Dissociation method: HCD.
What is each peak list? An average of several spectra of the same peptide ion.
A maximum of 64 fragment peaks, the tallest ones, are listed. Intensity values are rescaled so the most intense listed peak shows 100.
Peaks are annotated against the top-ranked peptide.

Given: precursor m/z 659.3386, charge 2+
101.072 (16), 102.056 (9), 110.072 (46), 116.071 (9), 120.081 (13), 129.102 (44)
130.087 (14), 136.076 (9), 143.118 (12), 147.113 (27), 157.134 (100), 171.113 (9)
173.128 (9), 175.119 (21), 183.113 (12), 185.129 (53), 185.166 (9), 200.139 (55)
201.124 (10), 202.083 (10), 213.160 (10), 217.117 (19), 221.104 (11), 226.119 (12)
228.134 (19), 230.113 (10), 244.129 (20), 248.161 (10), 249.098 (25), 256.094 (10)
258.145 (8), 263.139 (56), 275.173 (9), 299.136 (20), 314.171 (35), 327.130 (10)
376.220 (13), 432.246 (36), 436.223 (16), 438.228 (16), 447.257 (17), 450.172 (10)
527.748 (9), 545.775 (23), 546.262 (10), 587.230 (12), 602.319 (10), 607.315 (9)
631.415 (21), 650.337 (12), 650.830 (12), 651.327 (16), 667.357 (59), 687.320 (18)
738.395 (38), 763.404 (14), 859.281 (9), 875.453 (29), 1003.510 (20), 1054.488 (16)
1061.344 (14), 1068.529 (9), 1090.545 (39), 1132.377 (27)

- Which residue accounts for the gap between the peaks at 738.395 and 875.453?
  With a residue mass of 137.059, histidine (H) matches the gap of 137.058.

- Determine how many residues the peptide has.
  Residue count: 12.

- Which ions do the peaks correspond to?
  667.357 [y5] | 200.139 [a2] | 110.072 [H immonium] | 1090.545 [y10] | 738.395 [y6] | 875.453 [y7] | 545.775 [y10++] | 175.119 [y1] | 1003.510 [y9] | 228.134 [b2] | 651.327 [b7] | 438.228 [y7++] | 120.081 [F immonium] | 650.337 [precursor-H2O++] | 650.830 [precursor-NH3++] | 602.319 [y11++] | 258.145 [LSG internal]

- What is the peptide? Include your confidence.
  NLSGAHAPFFTR
How sure: high

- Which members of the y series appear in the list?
  y1, y5, y6, y7, y9, y10 and y11.